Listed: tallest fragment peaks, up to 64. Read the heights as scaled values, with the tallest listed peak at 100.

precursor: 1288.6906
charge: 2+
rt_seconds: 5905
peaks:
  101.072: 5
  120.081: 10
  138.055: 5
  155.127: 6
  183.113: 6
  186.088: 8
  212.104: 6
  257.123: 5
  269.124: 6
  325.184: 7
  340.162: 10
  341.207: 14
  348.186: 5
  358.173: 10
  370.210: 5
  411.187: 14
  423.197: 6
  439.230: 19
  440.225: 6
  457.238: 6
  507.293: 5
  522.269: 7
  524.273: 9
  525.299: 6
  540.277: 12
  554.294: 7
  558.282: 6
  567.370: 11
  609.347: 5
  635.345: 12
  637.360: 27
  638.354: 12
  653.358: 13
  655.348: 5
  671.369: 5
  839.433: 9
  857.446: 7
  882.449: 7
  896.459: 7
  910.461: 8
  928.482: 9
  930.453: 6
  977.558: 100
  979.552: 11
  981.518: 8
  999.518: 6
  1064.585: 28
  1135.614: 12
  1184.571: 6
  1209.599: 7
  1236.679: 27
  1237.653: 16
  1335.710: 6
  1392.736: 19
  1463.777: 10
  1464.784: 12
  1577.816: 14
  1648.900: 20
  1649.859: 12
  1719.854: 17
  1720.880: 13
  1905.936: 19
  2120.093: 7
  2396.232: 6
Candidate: AGQTVTIWAANAGVTASPPTDLIWK[+8.0142]
Confidence: 99%
Calculated monoisotopic mass: 2575.3526 Da
Precursor error: +5.5 ppm
Matched intensity: 60%
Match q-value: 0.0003
Taxon: Homo sapiens
Order taken from the database: A1-Q3, P18-D21
Fragment matches: y8+ at 977.558, y9+ at 1064.585, y11+ at 1236.679, y16+ at 1648.900, y13+ at 1392.736, b5-H2O+ at 439.230, y2+ at 341.207, internal-PPTD at 411.187, y15+ at 1577.816, b7-H2O+ at 653.358, b6-H2O+ at 540.277, y14+ iso1 at 1464.784, y10+ at 1135.614, y4+ at 567.370, y14+ at 1463.777, b4+ at 358.173, b4-H2O+ at 340.162, b8-H2O+ at 839.433, b9+ at 928.482, b10-H2O+ at 981.518, b9-H2O+ at 910.461, y20+ at 2120.093, b8+ at 857.446, b5+ at 457.238, y12+ at 1335.710, y1+ at 155.127, b10+ at 999.518, b6+ at 558.282, b7+ at 671.369, b3+ at 257.123, a2+ at 101.072

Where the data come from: Organism of origin: Homo sapiens. Sample conditions: strain: SNU-1; material: cells; health: stomach cancer; fraction: fraction 7. The protease here was trypsin. MS2 spectra: HCD, acquired on Q Exactive.